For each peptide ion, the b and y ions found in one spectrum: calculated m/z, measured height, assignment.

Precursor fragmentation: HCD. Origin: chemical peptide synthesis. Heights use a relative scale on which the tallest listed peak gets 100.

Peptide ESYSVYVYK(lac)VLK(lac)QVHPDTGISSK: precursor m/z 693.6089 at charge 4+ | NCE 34
147.113	11	y1
217.082	6	b2
234.145	15	y2
321.177	26	y3
380.145	4	b3
402.709	4	y8^2+
434.261	3	y4
456.909	2	y12^3+
467.177	3	b4
471.238	5	y9^2+
491.282	5	y5
494.603	4	y13^3+
520.772	1	y10^2+
566.246	6	b5
584.801	6	y11^2+
592.330	23	y6
594.332	3	y15^3+
648.686	7	y16^3+
684.859	52	y12^2+
707.357	9	y7
729.309	9	b6
741.402	63	y13^2+
790.936	62	y14^2+
804.410	100	y8
828.377	5	b7
890.994	22	y15^2+
941.469	44	y9
972.525	18	y16^2+
991.441	3	b8
1022.060	3	y17^2+
1040.537	22	y10
1103.591	2	y18^2+
1168.596	18	y11
1169.584	9	b19^2+
1191.557	2	b9
1368.712	13	y12
1481.796	10	y13
1580.864	4	y14

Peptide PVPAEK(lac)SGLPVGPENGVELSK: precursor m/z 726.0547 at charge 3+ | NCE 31
147.113	100	y1
197.128	75	b2
234.145	26	y2
347.229	17	y3
347.692	17	b6^2+
365.218	10	b4
419.719	11	b8^2+
438.227	10	y8^2+
476.271	36	y4
486.753	60	y9^2+
494.261	13	b5
515.264	20	y10^2+
564.798	6	y11^2+
574.322	16	b11^2+
613.325	62	y12^2+
632.361	19	y6
651.359	7	b13^2+
694.377	19	b6
715.880	11	b14^2+
746.404	15	y7
781.409	4	b7
801.412	10	b16^2+
838.430	32	b8
941.991	11	y18^2+
951.515	53	b9
972.500	46	y9
990.518	7	y19^2+
1015.526	16	b20^2+
1029.521	55	y10
1048.567	13	b10
1128.589	14	y11
1147.636	8	b11
1225.642	35	y12
1482.780	2	y15

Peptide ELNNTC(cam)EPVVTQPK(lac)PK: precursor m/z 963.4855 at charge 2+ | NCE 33
147.113	9	y1
243.134	11	b2
244.166	32	y2
357.177	4	b3
444.282	8	y3
471.220	4	b4
533.319	4	y9^2+
541.334	96	y4
572.267	6	b5
669.393	5	y5
770.441	35	y6
869.509	25	y7
968.578	7	y8
1065.630	100	y9
1194.673	21	y10

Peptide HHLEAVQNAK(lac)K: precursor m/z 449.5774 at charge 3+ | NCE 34
147.113	15	y1
259.130	27	b4^2+
275.125	78	b2
294.648	24	b5^2+
344.182	4	b6^2+
347.229	43	y2
388.209	21	b3
418.266	28	y3
517.252	35	b4
532.309	41	y4
588.289	100	b5
660.367	33	y5
687.357	21	b6

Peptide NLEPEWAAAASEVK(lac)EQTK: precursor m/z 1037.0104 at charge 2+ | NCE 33
147.113	5	y1
228.134	20	b2
248.160	2	y2
357.177	100	b3
376.219	3	y3
505.262	7	y4
705.378	11	y5
804.446	5	y6
933.489	5	y7
1020.521	12	y8
1091.558	14	y9
1162.595	9	y10
1233.632	11	y11
1304.669	7	y12

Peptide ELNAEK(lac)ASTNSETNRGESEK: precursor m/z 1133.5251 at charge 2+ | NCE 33
147.113	18	y1
243.134	18	b2
357.177	30	b3
363.187	13	y3
428.214	14	b4
557.257	23	b5
705.353	21	y6
757.373	11	b6
819.396	11	y7
855.400	18	y15^2+
920.443	31	y8
955.440	11	y17^2+
1012.462	13	y18^2+
1049.486	12	y9
1136.518	31	y10
1250.561	23	y11
1351.608	34	y12
1438.641	100	y13
1509.678	85	y14
1709.794	25	y15

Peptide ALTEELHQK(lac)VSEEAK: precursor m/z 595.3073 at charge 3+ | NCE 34
147.113	81	y1
185.128	74	b2
218.150	91	y2
286.176	11	b3
347.193	24	y3
476.235	11	y4
495.759	6	y8^2+
563.267	64	y5
564.288	60	y9^2+
620.830	22	y10^2+
662.336	35	y6
685.352	27	y11^2+
749.873	32	y12^2+
800.397	100	y13^2+
819.404	6	b14^2+
856.939	7	y14^2+
862.452	41	y7
990.510	49	y8
1127.569	39	y9
1240.653	5	y10
1369.696	5	y11